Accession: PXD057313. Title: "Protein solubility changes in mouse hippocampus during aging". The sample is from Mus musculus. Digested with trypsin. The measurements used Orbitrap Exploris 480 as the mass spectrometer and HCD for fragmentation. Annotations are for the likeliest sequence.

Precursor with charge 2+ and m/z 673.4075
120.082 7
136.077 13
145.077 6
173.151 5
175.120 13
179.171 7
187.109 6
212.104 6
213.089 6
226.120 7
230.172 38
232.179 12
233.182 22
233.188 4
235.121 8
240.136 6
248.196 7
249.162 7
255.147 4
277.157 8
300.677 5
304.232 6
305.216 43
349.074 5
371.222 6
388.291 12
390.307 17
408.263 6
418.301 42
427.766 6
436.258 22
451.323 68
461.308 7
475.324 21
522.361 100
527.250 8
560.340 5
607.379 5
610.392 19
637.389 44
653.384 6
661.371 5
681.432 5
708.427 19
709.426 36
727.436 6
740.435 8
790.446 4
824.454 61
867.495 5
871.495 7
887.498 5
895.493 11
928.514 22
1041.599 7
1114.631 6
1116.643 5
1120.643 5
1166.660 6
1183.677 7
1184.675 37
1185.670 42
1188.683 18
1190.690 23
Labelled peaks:
451.323  y1 +K[TMTpro]
522.361  y2 +A
871.495  y5 +GEY
928.514  y6 +G
418.301  b1 +[TMTpro]-L
475.324  b2 +G
824.454  b5 +GEY
895.493  b6 +A
390.307  a1
867.495  a6
136.077  immonium Y
305.216  tag ion
What it could be:
  [TMTpro]-LGGEYAK[TMTpro]: uncertain, 60%
Observed mass: 1344.800 Da